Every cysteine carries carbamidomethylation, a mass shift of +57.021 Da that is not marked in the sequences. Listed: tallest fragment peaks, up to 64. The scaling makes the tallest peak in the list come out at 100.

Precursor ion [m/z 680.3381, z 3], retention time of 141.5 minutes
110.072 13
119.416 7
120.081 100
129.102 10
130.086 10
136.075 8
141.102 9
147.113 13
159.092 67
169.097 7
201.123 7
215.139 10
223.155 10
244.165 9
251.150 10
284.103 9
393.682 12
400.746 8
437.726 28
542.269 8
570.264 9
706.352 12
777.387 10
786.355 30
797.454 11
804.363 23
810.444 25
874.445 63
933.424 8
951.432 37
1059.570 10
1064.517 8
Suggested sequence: HIDGFFSFLTPAGINM(+15.99)QK
Reliability: firm, 99%
Competing matches: n/a
Modified residues: oxidation on M16; Molecular formula: C94H139N23O26S; Monoisotopic mass: 2037.9982 Da; Precursor error: -2.8 ppm; Neutral mass: 2037.992 Da; Order taken from the database: H1-I2, D3-F5, F6-S7, G13-Q17
Fragment assignments: 110.07 -> H immonium | 120.08 -> F immonium | 129.10 -> y1-H2O | 130.09 -> y1-NH3 | 141.10 -> internal PA-CO | 147.11 -> y1 | 169.10 -> internal PA | 215.14 -> internal LT | 223.16 -> a2 | 251.15 -> b2 | 393.68 -> b7-H2O^2+ | 437.73 -> y8^2+ | 542.27 -> a5 | 570.26 -> b5 | 706.35 -> y6 | 777.39 -> y7 | 786.36 -> b7-H2O | 804.36 -> b7 | 810.44 -> y8-CH4SO | 874.45 -> y8 | 933.42 -> b8-H2O | 951.43 -> b8 | 1064.52 -> b9

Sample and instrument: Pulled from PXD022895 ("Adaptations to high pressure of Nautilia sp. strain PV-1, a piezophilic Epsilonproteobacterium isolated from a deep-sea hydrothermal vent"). Derived from Nautilia sp. PV-1. Sample details: strain: PV-1; material: cells; genome: NZ_CP026530. The proteins underwent trypsin digestion. Instrument: Q Exactive HF.